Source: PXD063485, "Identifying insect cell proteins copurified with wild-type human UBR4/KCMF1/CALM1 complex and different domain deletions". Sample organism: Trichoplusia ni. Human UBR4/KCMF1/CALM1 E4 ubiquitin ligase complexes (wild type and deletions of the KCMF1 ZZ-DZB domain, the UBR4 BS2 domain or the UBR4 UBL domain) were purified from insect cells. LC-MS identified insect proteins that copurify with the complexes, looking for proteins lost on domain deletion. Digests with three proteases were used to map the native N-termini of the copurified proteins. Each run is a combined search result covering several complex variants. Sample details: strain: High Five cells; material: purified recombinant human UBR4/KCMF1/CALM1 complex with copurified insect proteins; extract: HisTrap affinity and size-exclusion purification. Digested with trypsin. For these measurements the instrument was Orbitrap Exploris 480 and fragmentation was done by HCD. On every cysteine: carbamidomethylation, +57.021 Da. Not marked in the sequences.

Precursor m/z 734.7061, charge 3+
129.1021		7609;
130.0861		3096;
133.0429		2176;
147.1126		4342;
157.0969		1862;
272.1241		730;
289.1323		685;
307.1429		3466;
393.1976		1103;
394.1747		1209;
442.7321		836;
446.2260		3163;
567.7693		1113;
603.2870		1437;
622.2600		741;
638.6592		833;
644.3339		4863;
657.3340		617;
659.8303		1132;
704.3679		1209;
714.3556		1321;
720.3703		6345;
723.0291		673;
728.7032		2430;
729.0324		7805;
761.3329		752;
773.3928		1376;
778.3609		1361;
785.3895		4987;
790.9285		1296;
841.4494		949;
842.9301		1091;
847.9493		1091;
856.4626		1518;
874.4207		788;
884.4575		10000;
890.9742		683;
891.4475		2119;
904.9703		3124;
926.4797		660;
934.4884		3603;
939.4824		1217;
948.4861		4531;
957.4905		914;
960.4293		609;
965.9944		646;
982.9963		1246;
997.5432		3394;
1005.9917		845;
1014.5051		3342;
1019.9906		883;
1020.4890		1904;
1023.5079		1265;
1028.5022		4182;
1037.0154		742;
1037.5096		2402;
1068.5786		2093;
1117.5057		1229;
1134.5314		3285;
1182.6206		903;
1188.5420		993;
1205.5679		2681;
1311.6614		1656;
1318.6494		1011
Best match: (carb)-LDTQRGAVLANELRNNSCK
Estimated probability: 85%
Other possibilities: none of these [15%]
PTMs: carbamylation on the N-terminus | Calculated mass: 2201.0971 Da | Share of listed intensity explained: 86% | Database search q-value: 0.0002 | Source protein: Eukaryotic translation initiation factor 3 subunit D (LOC113492047, A0A7E5VA16) | Stretches of unproven order: T3-R5
Interpreted peaks:
884.4575,b(8)
729.0324,p-NH3+++
129.1021,a(1)
785.3895,b(7)
644.3339,y(17)+++
948.4861,b(17)++
147.1126,y(1)
1028.5022,b(18)++
307.1429,y(2)
997.5432,b(9)
1014.5051,y(18)-H2O++
1134.5314,y(9)
446.2260,y(7)++
904.9703,b(16)++
130.0861,y(1)-NH3
1205.5679,y(10)
728.7032,p-H2O+++
133.0429,imm(C(cam))
891.4475,y(7)
1068.5786,b(10)
1020.4890,y(8)
157.0969,b(1)
1311.6614,b(12)
856.4626,a(8)
603.2870,y(10)++
773.3928,y(14)++
778.3609,y(6)
714.3556,b(6)
790.9285,b(14)++
1023.5079,y(18)++
1117.5057,y(9)-NH3
939.4824,b(17)-H2O++
394.1747,y(3)
704.3679,b(13)-NH3++
659.8303,y(11)++
567.7693,y(9)++
393.1976,b(7)++
842.9301,y(15)-NH3++
847.9493,b(15)++
1318.6494,y(11)
1188.5420,y(10)-NH3
957.4905,y(17)-NH3++
1182.6206,b(11)
1019.9906,b(18)-NH3++
442.7321,b(8)++
874.4207,y(7)-NH3
761.3329,y(6)-NH3
622.2600,y(5)
272.1241,b(2)
289.1323,y(2)-H2O
965.9944,y(17)++
657.3340,b(5)